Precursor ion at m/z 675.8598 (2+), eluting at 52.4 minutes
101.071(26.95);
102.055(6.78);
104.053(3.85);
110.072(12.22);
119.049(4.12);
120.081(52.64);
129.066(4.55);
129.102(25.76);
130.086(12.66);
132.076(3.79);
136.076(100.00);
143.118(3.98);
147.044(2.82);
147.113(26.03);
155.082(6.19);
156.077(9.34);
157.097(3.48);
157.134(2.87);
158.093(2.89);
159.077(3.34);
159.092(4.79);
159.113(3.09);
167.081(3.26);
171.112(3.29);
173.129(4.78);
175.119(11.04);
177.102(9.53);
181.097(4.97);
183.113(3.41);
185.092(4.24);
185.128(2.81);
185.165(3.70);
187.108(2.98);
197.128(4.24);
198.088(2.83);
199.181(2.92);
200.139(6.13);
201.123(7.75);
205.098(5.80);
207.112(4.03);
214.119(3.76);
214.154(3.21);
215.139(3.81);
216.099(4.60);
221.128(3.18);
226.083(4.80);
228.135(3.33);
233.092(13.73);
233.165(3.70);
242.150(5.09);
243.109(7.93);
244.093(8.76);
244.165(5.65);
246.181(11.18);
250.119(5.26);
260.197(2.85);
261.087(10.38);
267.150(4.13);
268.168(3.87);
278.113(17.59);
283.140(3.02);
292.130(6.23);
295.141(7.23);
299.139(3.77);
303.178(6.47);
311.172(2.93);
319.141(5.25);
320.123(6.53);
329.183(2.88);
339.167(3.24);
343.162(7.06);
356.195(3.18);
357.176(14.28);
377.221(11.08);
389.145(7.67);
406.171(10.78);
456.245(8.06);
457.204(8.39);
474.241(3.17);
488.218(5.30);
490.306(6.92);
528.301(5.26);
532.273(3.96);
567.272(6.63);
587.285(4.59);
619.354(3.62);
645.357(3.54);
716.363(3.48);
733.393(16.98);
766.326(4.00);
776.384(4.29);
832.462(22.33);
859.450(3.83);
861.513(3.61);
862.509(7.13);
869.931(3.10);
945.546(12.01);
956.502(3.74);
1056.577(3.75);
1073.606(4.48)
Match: YNQLVNELMVK 0.99
Chemical formula: C60H99N15O18S | Precursor mass error: +2.8 ppm | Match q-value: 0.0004 | Protein match: Protein purity of essence (poe, Q9VLT5)
Fragment annotation: 136.076 imm. Y, 101.071 imm. Q, 147.113 y1, 129.102 y1-H2O, 832.462 y7, 278.113 b2, 733.393 y6, 357.176 int NEL, 130.086 y1-NH3, 945.546 y8, 246.181 y2, 377.221 y3, 406.171 b3, 261.087 b2-NH3, 456.245 int LVNE, 389.145 b3-NH3, 343.162 int VNE, 490.306 y4, 102.055 imm. E, 488.218 int NELM, 250.119 a2, 528.301 y9-H2O++, 1073.606 y9, 104.053 imm. M, 1056.577 y9-NH3, 619.354 y5, 716.363 y6-NH3, 339.167 int NEL-H2O, 356.195 int NQL

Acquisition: The sample was obtained from Drosophila melanogaster. Sample conditions: strain: w1118; material: ovary; genotype: wild type (control); time: 3-5 days old; treatment: Nxf3 immunoprecipitation; extract: anti-Nxf3 immunoprecipitate, on-bead trypsin digest. The enzyme used for digestion was trypsin. Instrument used: Q Exactive HF. Fragmentation used: HCD.